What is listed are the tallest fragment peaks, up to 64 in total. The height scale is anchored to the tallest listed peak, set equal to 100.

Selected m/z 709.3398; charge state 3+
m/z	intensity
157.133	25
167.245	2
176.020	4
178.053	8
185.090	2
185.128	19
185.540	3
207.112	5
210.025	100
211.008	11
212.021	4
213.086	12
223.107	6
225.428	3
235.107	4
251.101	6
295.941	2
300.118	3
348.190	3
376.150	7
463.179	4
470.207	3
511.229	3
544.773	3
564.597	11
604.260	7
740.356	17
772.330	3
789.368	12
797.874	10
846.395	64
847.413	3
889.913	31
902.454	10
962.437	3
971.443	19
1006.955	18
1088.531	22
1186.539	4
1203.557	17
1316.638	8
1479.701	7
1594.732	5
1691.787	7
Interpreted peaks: 470.207 y3; 789.368 y5; 902.454 y6; 1088.531 y7; 544.773 y7^2; 1203.557 y8; 1316.638 y9; 1479.701 y10; 740.356 y10^2; 1594.732 y11; 797.874 y11^2; 1691.787 y12; 846.395 y12^2; 889.913 y13^2; 971.443 y14^2; 1006.955 y15^2; 185.128 b2; 348.190 b3; 1186.539 y8-17; 962.437 y14-18^2; 157.133 a2; 185.090 SP internal; 207.112 AY-28 internal; 213.086 PD internal; 223.107 YS-28 internal; 235.107 AY internal; 251.101 YS internal; 300.118 SPD internal; 376.150 PDY internal; 463.179 YSPD internal; 604.260 PDYLD internal
Potential peptides:
1. IAYSPDYLDWLYRC(+57.02)YK - 0.99
Elemental formula: C101H140N22O27S | Explained intensity: 70% | Bonds covered: 12 of 15 | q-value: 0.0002 | Measured neutral mass: 2124.998 Da | Order not shown by the fragments: Y12-R13, C14-K16

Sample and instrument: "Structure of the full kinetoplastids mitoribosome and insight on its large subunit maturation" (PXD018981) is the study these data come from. The study's record names Leishmania tarentolae and Trypanosoma cruzi cruzi. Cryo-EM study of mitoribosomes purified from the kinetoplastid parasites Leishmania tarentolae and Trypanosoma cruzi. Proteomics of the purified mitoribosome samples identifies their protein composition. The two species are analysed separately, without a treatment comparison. The proteins had been digested by trypsin. Measurements were performed with Q Exactive as the instrument.